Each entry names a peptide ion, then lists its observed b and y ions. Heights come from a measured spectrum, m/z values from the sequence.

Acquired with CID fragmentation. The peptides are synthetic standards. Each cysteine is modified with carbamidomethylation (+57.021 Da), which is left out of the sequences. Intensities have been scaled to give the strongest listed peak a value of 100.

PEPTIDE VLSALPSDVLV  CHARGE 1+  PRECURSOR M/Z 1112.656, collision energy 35
1) 1013.588 [12] y10
2) 995.577 [100] b10
3) 900.504 [19] y9
4) 882.493 [74] b9
5) 813.472 [11] y8
6) 783.425 [26] b8
7) 742.435 [11] y7
8) 668.398 [3] b7
9) 629.350 [85] y6
10) 532.298 [2] y5
11) 484.313 [12] b5
12) 371.229 [7] b4

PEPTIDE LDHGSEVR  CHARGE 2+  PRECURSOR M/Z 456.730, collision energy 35
1) 738.342 [3] b7
2) 684.342 [5] y6
3) 639.273 [20] b6
4) 547.283 [26] y5
5) 510.231 [6] b5
6) 490.262 [6] y4
7) 423.199 [3] b4
8) 403.230 [3] y3
9) 400.188 [26] y7 2+
10) 366.177 [11] b3
11) 342.675 [100] y6 2+
12) 274.187 [37] y2
13) 229.118 [2] b2
14) 175.119 [6] y1

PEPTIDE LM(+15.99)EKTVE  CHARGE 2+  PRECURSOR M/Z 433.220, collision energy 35
1) 752.349 [21] y6
2) 718.380 [92] b6
3) 619.312 [13] b5
4) 605.314 [100] y5
5) 518.264 [6] b4
6) 476.271 [10] y4
7) 390.169 [9] b3
8) 376.678 [15] y6 2+
9) 359.694 [19] b6 2+
10) 348.177 [2] y3
11) 261.127 [20] b2
12) 247.129 [8] y2
13) 148.060 [42] y1

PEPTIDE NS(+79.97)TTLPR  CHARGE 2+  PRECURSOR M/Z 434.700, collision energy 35
1) 754.349 [3] y6
2) 694.281 [1] b6
3) 597.228 [10] b5
4) 587.351 [31] y5
5) 486.303 [37] y4
6) 484.144 [6] b4
7) 385.256 [31] y3
8) 383.096 [5] b3
9) 377.678 [11] y6 2+
10) 294.179 [1] y5 2+
11) 282.049 [17] b2
12) 272.172 [100] y2
13) 175.119 [7] y1

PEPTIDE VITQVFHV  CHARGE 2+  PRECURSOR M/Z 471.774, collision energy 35
1) 843.472 [2] y7
2) 825.462 [5] b7
3) 730.388 [100] y6
4) 688.403 [4] b6
5) 629.341 [7] y5
6) 541.334 [8] b5
7) 501.282 [9] y4
8) 442.266 [3] b4
9) 422.240 [4] y7 2+
10) 413.235 [17] b7 2+
11) 402.214 [12] y3
12) 365.698 [12] y6 2+
13) 314.207 [5] b3
14) 255.145 [6] y2
15) 213.160 [32] b2

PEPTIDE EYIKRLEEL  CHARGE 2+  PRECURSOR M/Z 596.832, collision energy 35
1) 932.520 [20] b7
2) 900.551 [27] y7
3) 803.477 [7] b6
4) 787.467 [47] y6
5) 690.393 [7] b5
6) 659.372 [33] y5
7) 532.311 [53] y8 2+
8) 531.285 [100] b8 2+
9) 466.764 [13] b7 2+
10) 450.779 [40] y7 2+
11) 406.197 [7] b3
12) 394.237 [13] y6 2+
13) 293.113 [20] b2

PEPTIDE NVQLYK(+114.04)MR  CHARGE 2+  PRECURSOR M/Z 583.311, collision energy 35
1) 991.503 [11] b7
2) 952.503 [100] y6
3) 860.462 [14] b6
4) 824.445 [74] y5
5) 711.361 [93] y4
6) 618.325 [13] b5
7) 548.297 [46] y3
8) 526.289 [46] y7 2+
9) 476.755 [54] y6 2+
10) 455.261 [38] b4
11) 412.726 [1] y5 2+
12) 356.184 [4] y4 2+
13) 342.177 [44] b3
14) 306.159 [28] y2
15) 214.119 [20] b2
16) 175.119 [4] y1

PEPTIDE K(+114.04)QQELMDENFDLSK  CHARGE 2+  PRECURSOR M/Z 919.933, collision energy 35
1) 1692.753 [5] b13
2) 1605.721 [19] b12
3) 1596.721 [4] y13
4) 1492.637 [23] b11
5) 1468.662 [54] y12
6) 1377.610 [15] b10
7) 1340.604 [42] y11
8) 1230.542 [9] b9
9) 1211.561 [69] y10
10) 1116.499 [20] b8
11) 1098.477 [100] y9
12) 987.456 [33] b7
13) 967.437 [70] y8
14) 872.429 [43] b6
15) 852.410 [51] y7
16) 846.880 [9] b13 2+
17) 803.364 [4] b12 2+
18) 798.864 [3] y13 2+
19) 746.822 [2] b11 2+
20) 741.389 [37] b5
21) 734.835 [2] y12 2+
22) 723.367 [46] y6
23) 689.309 [4] b10 2+
24) 628.305 [20] b4
25) 615.775 [2] b9 2+
26) 609.324 [14] y5
27) 558.753 [2] b8 2+
28) 499.262 [16] b3
29) 494.232 [1] b7 2+
30) 484.222 [2] y8 2+
31) 462.256 [17] y4
32) 426.709 [1] y7 2+
33) 371.204 [24] b2
34) 347.229 [17] y3